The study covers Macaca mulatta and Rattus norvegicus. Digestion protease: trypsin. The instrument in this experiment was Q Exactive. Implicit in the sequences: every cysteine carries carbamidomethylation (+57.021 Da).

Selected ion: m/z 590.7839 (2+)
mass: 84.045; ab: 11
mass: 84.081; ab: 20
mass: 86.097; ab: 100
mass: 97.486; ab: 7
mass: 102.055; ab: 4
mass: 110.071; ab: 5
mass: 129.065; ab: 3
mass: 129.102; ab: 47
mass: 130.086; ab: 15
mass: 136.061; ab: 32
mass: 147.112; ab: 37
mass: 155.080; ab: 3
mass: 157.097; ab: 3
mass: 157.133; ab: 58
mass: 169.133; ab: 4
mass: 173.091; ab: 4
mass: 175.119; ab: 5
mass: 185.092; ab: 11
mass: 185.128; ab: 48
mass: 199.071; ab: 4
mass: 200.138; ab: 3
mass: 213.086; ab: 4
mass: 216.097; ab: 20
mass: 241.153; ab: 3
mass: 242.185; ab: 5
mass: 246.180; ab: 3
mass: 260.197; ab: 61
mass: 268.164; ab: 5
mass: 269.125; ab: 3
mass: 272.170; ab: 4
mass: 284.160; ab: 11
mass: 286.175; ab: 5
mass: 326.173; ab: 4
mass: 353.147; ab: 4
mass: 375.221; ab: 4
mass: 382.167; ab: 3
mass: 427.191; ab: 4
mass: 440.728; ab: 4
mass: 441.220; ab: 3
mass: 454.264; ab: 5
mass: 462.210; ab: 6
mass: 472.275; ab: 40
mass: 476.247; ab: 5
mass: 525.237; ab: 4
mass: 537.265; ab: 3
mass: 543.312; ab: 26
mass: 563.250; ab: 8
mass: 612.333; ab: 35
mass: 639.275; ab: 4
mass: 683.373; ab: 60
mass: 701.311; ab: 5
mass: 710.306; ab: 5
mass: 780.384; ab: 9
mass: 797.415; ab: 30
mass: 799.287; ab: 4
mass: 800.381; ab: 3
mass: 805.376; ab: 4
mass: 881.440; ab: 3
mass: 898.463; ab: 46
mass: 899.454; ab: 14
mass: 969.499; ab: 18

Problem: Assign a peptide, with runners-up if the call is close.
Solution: LATNAS(ph)APDLK
Match probability: 0.99

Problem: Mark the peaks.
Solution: 147.112 y1+; 260.197 y2+; 375.221 y3+; 472.275 y4+; 543.312 y5+; 710.306 y6+; 185.128 b2+; 286.175 b3+; 129.102 y1-H2O+; 130.086 y1-NH3+; 242.185 y2-H2O+; 454.264 y4-H2O+; 612.333 y6-H3PO4+; 683.373 y7-H3PO4+; 797.415 y8-H3PO4+; 898.463 y9-H3PO4+; 969.499 y10-H3PO4+; 525.237 y10-H2O++; 268.164 b3-H2O+; 157.133 a2+; 155.080 AT-H2O internal; 173.091 AT internal; 185.092 PD-CO internal; 213.086 PD internal; 216.097 TN internal; 326.173 PDL internal; 84.081 imm K-NH3; 86.097 imm L/I

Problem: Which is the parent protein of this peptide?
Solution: Microtubule-associated protein (MAP4, F7BEU8, Macaca mulatta), residues 2051 to 2061 (not unique: other genes encoding it, 2).